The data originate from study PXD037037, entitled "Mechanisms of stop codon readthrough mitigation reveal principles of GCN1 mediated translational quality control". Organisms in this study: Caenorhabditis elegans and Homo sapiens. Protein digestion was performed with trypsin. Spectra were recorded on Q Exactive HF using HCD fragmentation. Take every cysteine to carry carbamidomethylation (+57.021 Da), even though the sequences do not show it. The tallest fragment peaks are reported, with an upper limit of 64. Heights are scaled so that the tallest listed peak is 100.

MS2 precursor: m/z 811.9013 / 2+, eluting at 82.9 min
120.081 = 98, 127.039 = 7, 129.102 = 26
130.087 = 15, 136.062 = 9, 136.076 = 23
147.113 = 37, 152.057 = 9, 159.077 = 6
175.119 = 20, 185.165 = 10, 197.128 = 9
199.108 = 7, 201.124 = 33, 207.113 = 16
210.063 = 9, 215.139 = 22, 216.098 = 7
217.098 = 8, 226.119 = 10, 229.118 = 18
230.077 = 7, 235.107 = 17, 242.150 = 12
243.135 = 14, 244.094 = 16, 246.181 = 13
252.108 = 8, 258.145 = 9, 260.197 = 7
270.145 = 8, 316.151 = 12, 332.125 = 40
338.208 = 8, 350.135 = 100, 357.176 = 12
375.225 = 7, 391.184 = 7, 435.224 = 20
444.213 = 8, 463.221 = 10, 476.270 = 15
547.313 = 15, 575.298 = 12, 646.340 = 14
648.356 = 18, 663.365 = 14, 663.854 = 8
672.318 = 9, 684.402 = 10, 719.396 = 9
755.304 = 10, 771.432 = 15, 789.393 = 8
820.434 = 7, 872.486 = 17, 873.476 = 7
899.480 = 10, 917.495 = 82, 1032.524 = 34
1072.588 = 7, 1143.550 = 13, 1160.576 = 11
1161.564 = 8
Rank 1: FSDLQDPTATATEVK
Match confidence: very strong, 99%
Modifications: none
Chemical formula: C70H111N17O27
Error: +2.8 ppm
Intensity explained: 69%
Source protein: Protein-tyrosine-phosphatase (CELE_Y69A2AR.19, Q95XJ2)
Observed mass: 1621.788 Da
Stretches of unproven order: F1-S2
Assigned peaks: y1 = 147.113, y2 = 246.181, y3 = 375.225, y4 = 476.270, y5 = 547.313, y6 = 648.356, y7 = 719.396, y8 = 820.434, y9 = 917.495, y10 = 1032.524, y11 = 1160.576, b2 = 235.107, b3 = 350.135, b4 = 463.221, y1-H2O = 129.102, y1-NH3 = 130.087, y9-H2O = 899.480, y11-NH3 = 1143.550, b2-H2O = 217.098, b3-H2O = 332.125, a2 = 207.113, a4 = 435.224, int PT = 199.108, int DL-CO = 201.124, int QD-CO = 216.098, int DL = 229.118, int LQ = 242.150, int QD = 244.094, int PTA = 270.145, int SDL = 316.151, int DLQ = 357.176, int SDLQ = 444.213, imm(F) = 120.081